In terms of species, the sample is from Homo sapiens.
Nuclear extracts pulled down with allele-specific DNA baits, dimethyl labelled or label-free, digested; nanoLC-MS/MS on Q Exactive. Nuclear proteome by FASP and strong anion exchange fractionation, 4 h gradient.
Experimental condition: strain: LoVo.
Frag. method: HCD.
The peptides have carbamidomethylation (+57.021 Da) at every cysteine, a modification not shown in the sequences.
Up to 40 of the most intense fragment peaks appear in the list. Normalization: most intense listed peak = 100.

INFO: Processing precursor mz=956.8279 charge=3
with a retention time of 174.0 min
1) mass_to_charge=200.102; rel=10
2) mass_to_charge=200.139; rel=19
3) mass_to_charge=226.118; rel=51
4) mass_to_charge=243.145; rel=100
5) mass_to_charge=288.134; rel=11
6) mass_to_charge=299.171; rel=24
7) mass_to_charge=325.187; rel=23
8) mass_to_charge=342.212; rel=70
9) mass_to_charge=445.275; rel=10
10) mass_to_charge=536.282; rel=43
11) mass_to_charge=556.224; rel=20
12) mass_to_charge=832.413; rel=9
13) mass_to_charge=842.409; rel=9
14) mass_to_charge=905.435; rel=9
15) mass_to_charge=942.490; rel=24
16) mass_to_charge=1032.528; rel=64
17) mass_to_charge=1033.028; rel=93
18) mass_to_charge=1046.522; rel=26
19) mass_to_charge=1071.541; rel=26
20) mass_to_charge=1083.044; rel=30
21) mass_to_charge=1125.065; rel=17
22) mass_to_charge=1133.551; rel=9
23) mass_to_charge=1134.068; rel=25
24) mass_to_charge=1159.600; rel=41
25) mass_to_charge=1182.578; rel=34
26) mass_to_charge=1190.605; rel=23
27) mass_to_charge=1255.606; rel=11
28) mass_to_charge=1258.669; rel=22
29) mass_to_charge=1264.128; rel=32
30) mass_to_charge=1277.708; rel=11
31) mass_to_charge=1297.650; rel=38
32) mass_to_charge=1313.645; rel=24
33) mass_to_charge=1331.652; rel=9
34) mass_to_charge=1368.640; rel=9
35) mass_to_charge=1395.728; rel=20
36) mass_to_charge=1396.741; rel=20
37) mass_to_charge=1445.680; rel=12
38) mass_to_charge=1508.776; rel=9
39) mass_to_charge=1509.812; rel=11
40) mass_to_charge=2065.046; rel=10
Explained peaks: y4 = 445.275 | y9 = 1046.522 | y10 +I = 1159.600 | y11 +V = 1258.669 | y12 +H = 1395.728 | y18²⁺ = 1032.528 | y19²⁺ +T = 1083.044 | y20²⁺ +T = 1133.551 | y21²⁺ +N = 1190.605 | y22²⁺ +F = 1264.128 | y23²⁺ +V = 1313.645 | b2 +[Carbamyl]-AK = 243.145 | b3 +V = 342.212 | y2-H2O = 200.139 | y20-NH3²⁺ = 1125.065 | y22-NH3²⁺ = 1255.606 | b2-NH3 = 226.118 | b3-NH3 = 325.187 | NIA internal = 299.171 | PDDLD internal = 556.224 | y18²⁺ M+1 = 1033.028 | y12 M+1 = 1396.741
Proposed sequence: [Carbamyl]-AKVFNTTPDDLDLHVIYDVSHNIAK [highly likely]
PTMs: carbamylation on the N-terminus; Formula: C128H198N34O41; Theoretical neutral mass: 2867.4454 Da; Mass error: +5.7 ppm; Share of listed intensity explained: 71%; Backbone bonds with an ion: 11 of 24; Species: Homo sapiens; Neutral mass: 2867.462 Da